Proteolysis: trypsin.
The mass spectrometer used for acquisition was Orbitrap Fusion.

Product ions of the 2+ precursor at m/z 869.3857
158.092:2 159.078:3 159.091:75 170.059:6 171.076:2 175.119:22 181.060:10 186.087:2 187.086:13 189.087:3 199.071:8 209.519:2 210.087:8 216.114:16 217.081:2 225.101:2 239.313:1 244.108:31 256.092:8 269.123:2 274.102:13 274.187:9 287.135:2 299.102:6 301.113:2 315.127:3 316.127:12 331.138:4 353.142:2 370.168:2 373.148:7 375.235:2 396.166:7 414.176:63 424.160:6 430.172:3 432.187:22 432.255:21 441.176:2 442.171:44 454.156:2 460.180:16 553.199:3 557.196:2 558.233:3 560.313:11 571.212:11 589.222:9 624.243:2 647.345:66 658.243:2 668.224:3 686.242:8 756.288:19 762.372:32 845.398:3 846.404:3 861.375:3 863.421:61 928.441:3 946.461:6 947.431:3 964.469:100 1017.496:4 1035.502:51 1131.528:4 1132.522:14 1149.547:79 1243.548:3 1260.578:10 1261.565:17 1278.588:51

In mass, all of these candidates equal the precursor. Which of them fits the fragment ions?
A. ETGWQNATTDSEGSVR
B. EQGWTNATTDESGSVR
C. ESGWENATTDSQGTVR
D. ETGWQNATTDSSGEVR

Option C: ESGWENATTDSQGTVR.

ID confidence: 99%
Ions assigned: {"175.119": "y_1", "274.187": "y_2", "375.235": "y_3", "432.255": "y_4", "560.313": "y_5", "647.345": "y_6", "762.372": "y_7", "863.421": "y_8", "964.469": "y_9", "1035.502": "y_10", "1149.547": "y_11", "1278.588": "y_12", "217.081": "b_2", "274.102": "b_3", "460.180": "b_4", "589.222": "b_5", "158.092": "y_1-17", "946.461": "y_9-18", "947.431": "y_9-17", "1017.496": "y_10-18", "1131.528": "y_11-18", "1132.522": "y_11-17", "1260.578": "y_12-18", "1261.565": "y_12-17", "199.071": "b_2-18", "256.092": "b_3-18", "442.171": "b_4-18", "571.212": "b_5-18", "686.242": "b_6-17", "756.288": "b_7-18", "189.087": "a_2", "432.187": "a_4", "186.087": "internal NA", "216.114": "internal GW-28", "244.108": "internal GW", "269.123": "internal NAT-18", "287.135": "internal NAT", "315.127": "internal ENA", "316.127": "internal WE", "331.138": "internal SGW", "373.148": "internal GWE", "430.172": "internal WEN", "159.091": "immonium W"}